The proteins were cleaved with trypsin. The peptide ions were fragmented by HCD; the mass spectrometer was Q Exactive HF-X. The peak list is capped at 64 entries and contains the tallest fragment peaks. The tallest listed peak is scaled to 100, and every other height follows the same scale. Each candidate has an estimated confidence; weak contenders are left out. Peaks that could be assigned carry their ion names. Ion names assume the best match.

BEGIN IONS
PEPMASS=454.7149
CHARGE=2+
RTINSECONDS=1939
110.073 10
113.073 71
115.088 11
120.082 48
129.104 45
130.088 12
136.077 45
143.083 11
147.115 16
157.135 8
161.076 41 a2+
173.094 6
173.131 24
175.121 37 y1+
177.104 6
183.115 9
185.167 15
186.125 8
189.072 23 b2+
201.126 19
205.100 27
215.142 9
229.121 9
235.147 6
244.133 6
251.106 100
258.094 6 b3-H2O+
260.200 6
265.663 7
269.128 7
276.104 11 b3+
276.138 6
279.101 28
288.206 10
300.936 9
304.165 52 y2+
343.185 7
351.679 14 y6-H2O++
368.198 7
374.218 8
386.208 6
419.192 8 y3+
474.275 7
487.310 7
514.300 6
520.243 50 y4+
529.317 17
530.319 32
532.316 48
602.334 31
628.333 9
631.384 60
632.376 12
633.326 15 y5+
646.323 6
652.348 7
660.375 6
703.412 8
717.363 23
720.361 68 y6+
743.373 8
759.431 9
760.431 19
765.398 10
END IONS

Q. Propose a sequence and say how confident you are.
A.
  GMSITDER	99%

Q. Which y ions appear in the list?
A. y1, y2, y3, y4, y5 and y6.